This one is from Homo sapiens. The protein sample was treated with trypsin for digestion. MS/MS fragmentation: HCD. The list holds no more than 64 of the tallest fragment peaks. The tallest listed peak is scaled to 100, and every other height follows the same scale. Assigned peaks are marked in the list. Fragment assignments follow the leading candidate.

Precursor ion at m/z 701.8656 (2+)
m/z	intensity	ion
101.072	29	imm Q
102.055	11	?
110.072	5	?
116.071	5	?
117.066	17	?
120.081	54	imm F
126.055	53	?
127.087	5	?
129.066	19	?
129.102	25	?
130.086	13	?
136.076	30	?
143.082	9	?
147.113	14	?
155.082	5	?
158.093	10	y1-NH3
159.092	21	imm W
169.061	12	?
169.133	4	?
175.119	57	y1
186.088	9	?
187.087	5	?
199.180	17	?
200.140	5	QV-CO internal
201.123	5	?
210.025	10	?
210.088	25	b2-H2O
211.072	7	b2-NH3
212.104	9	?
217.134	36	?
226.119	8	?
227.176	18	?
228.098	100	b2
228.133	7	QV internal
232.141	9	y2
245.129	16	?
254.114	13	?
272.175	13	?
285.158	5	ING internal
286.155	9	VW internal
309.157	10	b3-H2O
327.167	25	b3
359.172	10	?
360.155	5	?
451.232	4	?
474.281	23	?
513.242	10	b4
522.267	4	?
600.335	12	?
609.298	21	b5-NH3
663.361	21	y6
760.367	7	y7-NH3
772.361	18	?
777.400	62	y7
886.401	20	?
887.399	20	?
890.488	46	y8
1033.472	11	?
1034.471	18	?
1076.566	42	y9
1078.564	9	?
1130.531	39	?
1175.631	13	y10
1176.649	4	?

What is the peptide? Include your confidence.
[Acetyl]-GQVWINGFNLGR - confident, 99%

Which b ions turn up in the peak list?
b2, b3 and b4.

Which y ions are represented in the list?
y1, y2, y6, y7, y8, y9 and y10.